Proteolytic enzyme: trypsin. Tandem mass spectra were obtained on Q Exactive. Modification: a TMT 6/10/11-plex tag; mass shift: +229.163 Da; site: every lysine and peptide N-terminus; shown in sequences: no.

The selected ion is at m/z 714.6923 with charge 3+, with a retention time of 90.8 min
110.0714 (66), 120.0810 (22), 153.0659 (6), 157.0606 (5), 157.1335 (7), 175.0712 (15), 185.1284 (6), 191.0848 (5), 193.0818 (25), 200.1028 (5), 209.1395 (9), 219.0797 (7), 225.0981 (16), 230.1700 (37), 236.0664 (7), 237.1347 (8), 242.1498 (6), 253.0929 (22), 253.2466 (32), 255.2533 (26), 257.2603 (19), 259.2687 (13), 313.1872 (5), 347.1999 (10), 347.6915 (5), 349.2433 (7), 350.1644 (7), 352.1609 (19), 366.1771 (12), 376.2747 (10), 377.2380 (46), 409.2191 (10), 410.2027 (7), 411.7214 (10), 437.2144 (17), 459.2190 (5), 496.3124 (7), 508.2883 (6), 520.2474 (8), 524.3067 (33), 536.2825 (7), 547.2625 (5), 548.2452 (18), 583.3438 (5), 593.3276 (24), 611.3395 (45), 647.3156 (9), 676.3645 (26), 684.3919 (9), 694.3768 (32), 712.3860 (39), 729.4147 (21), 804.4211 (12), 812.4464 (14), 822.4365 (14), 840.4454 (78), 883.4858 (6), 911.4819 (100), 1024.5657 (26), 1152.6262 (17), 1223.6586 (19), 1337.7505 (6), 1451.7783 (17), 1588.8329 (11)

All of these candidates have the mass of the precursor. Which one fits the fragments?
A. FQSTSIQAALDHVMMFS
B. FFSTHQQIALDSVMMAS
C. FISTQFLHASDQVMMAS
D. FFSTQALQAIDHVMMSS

D, peptide FFSTQALQAIDHVMMSS.

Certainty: 99%
Peak identities: 110.07 is imm H; 120.08 is imm F; 157.13 is internal AL-CO; 175.07 is y2-H2O; 185.13 is internal AL; 191.08 is internal MS-CO; 193.08 is y2; 200.10 is internal QA; 209.14 is internal HV-CO; 219.08 is internal MS; 225.10 is internal DH-CO; 230.17 is tag ion; 237.13 is internal HV; 242.15 is internal LQ; 253.09 is internal DH; 313.19 is internal QAL; 349.24 is a1; 352.16 is internal DHV; 366.18 is internal IDH; 377.24 is b1; 437.21 is internal AIDH; 496.31 is a2; 524.31 is b2; 583.34 is a3; 593.33 is b3-H2O; 611.34 is b3; 684.39 is a4; 694.38 is b4-H2O; 712.39 is b4; 812.45 is a5; 822.44 is b5-H2O; 840.45 is b5; 883.49 is a6; 911.48 is b6; 1024.57 is b7; 1152.63 is b8; 1223.66 is b9; 1451.78 is b11; 1588.83 is b12